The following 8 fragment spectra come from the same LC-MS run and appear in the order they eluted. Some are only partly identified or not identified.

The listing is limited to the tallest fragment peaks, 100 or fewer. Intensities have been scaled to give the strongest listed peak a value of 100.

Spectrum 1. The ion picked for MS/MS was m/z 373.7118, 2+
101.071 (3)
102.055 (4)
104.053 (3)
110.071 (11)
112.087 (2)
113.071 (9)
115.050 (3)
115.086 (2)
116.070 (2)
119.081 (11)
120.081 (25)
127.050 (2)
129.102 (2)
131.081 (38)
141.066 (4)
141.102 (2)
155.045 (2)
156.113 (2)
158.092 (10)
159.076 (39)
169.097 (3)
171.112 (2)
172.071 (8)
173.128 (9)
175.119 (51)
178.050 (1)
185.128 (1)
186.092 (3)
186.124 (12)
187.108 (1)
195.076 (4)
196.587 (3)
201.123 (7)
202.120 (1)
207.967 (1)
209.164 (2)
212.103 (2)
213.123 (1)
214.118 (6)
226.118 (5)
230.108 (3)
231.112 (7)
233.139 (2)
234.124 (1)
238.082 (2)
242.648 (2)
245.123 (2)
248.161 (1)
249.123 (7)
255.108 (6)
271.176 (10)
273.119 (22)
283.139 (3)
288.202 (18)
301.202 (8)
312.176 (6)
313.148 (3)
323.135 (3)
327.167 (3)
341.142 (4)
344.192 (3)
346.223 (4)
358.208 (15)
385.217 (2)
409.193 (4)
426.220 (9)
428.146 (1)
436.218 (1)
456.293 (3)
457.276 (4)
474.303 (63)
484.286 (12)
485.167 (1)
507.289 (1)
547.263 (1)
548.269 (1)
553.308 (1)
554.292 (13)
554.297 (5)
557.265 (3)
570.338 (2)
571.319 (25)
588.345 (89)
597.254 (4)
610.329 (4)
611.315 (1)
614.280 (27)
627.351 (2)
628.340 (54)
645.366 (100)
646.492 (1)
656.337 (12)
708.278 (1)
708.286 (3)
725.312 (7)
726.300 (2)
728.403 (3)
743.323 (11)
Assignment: TGGKIDR - 0.75
Peak identities: 112.087 is immonium R-17 | 115.050 is int. GG | 131.081 is a2 | 141.066 is b2-18 | 158.092 is y1-17 | 159.076 is b2 | 175.119 is y1 | 186.124 is int. GK | 273.119 is y2-17 | 327.167 is b4-17 | 344.192 is b4 | 385.217 is y3-18 | 457.276 is b5 | 554.292 is b6-18 | 570.338 is y5-18 | 571.319 is y5-17 | 588.345 is y5 | 627.351 is y6-18 | 628.340 is y6-17 | 645.366 is y6

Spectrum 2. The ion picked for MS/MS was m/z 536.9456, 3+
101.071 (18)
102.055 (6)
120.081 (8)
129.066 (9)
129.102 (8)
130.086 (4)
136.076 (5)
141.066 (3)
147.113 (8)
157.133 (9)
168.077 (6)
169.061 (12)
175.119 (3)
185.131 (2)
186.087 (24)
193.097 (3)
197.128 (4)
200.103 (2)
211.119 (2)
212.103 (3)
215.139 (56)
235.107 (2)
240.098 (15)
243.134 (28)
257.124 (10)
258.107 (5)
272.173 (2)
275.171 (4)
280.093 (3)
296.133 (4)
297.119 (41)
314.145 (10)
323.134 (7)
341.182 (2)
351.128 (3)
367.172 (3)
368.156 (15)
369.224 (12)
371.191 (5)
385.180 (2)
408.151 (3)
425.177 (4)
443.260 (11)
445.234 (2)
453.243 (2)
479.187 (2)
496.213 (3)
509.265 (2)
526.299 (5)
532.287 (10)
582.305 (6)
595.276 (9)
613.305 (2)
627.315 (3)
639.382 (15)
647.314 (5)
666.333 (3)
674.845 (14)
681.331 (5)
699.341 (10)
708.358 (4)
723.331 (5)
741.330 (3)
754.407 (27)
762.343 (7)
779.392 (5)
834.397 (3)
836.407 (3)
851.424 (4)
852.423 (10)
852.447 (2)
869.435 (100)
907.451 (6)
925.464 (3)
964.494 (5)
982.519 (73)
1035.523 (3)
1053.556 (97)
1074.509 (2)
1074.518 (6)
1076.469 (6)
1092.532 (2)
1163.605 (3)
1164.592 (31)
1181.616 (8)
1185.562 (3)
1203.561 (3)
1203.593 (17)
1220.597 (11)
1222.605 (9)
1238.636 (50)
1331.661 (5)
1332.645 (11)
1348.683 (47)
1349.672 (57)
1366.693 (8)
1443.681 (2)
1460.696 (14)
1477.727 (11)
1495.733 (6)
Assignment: unassigned

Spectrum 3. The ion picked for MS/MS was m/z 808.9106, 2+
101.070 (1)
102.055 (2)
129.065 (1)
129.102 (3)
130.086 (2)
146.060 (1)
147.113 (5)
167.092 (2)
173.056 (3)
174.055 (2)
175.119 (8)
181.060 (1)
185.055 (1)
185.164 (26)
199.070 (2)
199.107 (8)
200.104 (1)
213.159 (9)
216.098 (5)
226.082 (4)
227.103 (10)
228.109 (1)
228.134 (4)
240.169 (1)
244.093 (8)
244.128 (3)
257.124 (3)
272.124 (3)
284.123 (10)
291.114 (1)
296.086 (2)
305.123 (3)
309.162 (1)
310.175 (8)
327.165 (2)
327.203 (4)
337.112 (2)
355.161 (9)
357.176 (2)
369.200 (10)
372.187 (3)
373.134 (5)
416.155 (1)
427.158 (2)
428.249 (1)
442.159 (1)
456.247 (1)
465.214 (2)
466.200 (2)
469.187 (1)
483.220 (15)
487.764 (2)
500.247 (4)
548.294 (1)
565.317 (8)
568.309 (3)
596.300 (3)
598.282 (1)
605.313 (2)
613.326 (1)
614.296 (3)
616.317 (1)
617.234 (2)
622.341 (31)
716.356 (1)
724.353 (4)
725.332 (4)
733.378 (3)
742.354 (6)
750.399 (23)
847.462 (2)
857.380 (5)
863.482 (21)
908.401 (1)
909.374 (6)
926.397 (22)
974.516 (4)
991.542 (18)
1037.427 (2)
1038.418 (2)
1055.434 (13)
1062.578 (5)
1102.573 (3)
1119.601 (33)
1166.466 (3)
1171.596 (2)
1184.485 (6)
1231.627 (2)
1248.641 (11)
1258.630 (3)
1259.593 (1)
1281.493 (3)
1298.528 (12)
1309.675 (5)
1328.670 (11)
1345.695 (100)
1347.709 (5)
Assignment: unassigned

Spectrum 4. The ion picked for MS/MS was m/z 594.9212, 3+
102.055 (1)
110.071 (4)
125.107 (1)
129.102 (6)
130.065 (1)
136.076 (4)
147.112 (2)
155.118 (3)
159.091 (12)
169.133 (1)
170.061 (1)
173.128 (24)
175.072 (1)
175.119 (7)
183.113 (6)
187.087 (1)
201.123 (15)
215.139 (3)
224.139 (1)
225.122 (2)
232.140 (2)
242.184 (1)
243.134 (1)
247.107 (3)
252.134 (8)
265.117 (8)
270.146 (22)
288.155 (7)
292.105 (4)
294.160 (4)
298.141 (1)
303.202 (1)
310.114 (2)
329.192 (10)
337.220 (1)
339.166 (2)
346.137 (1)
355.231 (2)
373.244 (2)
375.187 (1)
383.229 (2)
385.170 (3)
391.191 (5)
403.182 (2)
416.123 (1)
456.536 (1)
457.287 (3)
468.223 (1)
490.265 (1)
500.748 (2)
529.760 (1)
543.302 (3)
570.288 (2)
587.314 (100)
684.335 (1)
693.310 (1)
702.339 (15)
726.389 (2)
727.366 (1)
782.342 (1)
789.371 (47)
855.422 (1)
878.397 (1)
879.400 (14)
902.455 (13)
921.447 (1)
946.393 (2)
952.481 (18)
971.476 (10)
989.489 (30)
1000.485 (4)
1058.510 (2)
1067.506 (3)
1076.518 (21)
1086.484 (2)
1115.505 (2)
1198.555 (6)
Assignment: no peptide assigned

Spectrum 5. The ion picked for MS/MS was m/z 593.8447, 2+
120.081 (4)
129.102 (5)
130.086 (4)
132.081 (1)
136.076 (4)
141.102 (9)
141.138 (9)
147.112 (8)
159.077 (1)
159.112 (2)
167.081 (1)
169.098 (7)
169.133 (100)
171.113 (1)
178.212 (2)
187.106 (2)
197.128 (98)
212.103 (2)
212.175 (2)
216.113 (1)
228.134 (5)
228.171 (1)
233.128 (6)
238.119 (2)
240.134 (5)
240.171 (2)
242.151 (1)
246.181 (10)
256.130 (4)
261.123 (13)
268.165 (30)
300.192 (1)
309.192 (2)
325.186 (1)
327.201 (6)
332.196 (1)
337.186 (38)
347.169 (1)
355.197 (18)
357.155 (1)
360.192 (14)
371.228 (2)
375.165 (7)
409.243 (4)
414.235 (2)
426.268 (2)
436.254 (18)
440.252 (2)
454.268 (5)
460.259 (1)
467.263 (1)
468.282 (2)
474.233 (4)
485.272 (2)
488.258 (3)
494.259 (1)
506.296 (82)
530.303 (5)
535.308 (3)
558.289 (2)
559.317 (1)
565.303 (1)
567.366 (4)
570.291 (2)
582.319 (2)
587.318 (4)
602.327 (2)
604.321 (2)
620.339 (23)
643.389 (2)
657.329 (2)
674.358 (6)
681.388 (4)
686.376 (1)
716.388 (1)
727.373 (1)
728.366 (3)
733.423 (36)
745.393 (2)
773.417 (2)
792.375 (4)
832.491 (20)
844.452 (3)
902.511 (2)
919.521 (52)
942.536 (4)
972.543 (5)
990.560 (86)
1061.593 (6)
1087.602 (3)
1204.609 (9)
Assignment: not identified

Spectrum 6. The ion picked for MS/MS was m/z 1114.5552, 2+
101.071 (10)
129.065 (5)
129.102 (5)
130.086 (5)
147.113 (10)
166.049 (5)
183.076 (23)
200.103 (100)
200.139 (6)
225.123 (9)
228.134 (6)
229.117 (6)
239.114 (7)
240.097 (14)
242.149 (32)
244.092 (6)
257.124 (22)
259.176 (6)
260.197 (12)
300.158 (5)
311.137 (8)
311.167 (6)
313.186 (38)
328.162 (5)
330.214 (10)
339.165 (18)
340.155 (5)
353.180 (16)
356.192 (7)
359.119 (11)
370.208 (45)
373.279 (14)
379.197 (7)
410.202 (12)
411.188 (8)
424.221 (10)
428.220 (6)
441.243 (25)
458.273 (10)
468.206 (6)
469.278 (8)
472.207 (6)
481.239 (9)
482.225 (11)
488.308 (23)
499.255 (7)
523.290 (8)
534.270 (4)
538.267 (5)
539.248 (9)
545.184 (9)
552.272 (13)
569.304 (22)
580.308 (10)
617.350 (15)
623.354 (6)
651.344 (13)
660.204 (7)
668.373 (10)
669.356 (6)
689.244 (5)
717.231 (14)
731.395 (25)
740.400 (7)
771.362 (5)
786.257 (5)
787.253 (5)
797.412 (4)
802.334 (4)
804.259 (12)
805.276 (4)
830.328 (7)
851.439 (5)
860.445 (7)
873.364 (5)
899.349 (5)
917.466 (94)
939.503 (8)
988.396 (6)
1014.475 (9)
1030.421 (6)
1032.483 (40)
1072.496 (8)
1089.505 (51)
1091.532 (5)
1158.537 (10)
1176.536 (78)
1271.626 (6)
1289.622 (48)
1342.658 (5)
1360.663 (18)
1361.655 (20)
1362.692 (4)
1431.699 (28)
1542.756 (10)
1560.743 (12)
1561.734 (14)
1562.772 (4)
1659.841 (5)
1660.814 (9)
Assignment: none found

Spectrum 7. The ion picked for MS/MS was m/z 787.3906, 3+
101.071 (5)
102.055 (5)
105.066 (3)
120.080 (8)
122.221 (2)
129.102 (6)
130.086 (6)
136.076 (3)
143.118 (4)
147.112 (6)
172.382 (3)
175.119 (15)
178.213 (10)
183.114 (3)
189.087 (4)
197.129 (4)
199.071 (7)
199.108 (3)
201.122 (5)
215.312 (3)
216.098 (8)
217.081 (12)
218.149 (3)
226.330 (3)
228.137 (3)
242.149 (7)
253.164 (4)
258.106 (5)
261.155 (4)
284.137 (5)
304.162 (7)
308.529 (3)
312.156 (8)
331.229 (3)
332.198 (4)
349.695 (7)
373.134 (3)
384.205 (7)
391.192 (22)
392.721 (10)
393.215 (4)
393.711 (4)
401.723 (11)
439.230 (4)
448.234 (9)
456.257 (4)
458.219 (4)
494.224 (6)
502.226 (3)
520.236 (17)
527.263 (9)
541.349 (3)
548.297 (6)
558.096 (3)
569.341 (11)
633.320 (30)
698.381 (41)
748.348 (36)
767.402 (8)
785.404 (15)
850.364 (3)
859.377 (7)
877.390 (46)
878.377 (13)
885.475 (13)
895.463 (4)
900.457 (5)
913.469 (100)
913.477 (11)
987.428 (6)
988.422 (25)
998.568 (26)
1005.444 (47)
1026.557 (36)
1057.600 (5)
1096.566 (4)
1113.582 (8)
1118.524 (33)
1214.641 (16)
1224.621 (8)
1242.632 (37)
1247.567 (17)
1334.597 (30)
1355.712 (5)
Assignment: unidentified

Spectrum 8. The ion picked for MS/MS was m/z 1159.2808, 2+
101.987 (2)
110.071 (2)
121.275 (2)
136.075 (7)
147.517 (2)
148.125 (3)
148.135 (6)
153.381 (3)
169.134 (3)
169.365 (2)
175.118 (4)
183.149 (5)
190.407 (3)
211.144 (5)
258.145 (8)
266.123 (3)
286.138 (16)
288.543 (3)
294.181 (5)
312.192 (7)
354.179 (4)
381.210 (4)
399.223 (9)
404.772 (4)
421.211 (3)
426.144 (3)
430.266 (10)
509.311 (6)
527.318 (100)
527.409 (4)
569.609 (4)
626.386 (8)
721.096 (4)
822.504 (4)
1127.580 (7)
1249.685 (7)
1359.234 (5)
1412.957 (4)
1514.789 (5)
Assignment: not identified

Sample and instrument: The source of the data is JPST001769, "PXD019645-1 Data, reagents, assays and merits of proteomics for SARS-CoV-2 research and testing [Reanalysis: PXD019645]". Cell line proteomes, likely fractionated for deep coverage and in part stable isotope labelled; LC-MS/MS on Orbitrap Fusion Lumos; reprocessed with MaxQuant. Proteins were digested with trypsin. Instrument of acquisition: Orbitrap Fusion Lumos.